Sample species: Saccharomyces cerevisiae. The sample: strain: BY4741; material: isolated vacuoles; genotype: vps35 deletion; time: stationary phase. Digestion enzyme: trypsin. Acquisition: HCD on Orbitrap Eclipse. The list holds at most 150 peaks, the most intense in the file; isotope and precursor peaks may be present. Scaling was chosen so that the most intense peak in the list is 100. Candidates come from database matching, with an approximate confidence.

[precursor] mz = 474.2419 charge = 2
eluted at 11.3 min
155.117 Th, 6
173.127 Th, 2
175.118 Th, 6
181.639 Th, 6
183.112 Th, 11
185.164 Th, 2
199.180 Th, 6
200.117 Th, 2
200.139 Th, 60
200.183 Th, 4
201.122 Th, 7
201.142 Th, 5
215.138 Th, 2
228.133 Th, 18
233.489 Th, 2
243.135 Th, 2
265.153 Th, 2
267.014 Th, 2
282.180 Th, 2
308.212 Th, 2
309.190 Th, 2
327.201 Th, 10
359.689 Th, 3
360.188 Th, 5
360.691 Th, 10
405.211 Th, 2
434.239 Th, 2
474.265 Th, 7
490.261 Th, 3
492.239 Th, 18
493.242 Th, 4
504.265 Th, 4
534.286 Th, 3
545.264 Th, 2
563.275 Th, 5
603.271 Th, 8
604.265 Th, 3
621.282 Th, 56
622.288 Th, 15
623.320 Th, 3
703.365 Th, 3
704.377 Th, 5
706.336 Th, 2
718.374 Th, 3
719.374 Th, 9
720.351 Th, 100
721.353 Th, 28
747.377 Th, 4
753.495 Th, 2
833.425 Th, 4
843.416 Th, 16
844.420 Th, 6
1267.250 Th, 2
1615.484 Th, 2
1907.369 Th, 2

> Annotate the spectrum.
{"175.118": "y1 +R", "405.211": "y3 +TE", "492.239": "y4 +S", "621.282": "y5 +E", "720.351": "y6 +V", "228.133": "b2 +NL", "327.201": "b3 +V", "603.271": "y5-H2O", "309.190": "b3-H2O", "200.139": "a2", "201.142": "a2 isotope", "493.242": "y4 isotope", "622.288": "y5 isotope", "721.353": "y6 isotope"}

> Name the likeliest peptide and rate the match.
  NLVESTER - very strong, 99%

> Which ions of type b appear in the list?
b2 and b3.

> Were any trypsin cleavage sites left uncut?
No.

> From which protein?
High temperature lethal protein 1 (HTL1, Q9URQ5), residues 41 to 48.

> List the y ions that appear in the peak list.
y1, y3, y4, y5 and y6.